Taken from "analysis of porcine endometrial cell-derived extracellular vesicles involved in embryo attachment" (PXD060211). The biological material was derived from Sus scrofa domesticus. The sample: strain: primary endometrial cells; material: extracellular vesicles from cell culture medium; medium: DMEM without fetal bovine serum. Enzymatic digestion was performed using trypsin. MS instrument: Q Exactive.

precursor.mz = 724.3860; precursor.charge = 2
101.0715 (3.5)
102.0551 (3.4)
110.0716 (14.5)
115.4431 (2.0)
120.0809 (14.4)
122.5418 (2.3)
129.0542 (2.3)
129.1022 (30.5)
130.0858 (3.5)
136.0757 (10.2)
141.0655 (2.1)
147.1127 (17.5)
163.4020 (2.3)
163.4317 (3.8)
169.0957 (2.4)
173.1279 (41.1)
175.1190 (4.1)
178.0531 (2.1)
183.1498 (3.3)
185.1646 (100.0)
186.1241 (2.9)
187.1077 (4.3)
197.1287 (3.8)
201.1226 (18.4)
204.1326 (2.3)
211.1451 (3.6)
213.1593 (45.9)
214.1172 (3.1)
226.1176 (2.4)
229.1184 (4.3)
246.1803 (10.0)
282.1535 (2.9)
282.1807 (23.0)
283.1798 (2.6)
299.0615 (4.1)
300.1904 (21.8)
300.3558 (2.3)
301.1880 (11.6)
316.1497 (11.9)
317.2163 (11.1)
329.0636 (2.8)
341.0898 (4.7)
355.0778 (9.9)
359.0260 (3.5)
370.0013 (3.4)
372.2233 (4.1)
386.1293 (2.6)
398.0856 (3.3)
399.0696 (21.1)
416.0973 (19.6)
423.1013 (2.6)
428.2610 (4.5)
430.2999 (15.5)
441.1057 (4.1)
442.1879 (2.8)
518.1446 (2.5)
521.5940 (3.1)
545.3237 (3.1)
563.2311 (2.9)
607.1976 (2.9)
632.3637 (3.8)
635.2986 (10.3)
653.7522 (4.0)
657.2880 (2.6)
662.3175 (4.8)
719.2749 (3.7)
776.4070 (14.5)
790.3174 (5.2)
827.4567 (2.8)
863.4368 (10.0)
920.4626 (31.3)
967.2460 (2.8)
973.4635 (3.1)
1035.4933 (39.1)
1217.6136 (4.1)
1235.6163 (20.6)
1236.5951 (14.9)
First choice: LVSLDGSGSSDLAVK (confidence 99%)
Molecular formula: C61H106N16O24
Precursor error: +0.6 ppm
Matched intensity: 65%
Bond coverage: 12 of 14
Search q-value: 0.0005
Measured neutral mass: 1446.757 Da
Order not fixed by the main ion series: L1-V2, G8-S9
Annotation: 129.1022 (y1-H2O) | 130.0858 (y1-NH3) | 147.1127 (y1) | 169.0957 (internal VS-H2O) | 173.1279 (internal SL-CO) | 185.1646 (a2) | 187.1077 (internal VS) | 201.1226 (internal SL) | 213.1593 (b2) | 229.1184 (internal LD) | 246.1803 (y2) | 282.1807 (b3-H2O) | 300.1904 (b3) | 316.1497 (internal SLD) | 317.2163 (y3) | 430.2999 (y4) | 545.3237 (y5) | 632.3637 (y6) | 776.4070 (y8) | 863.4368 (y9) | 920.4626 (y10) | 1035.4933 (y11) | 1217.6136 (y13-H2O) | 1235.6163 (y13)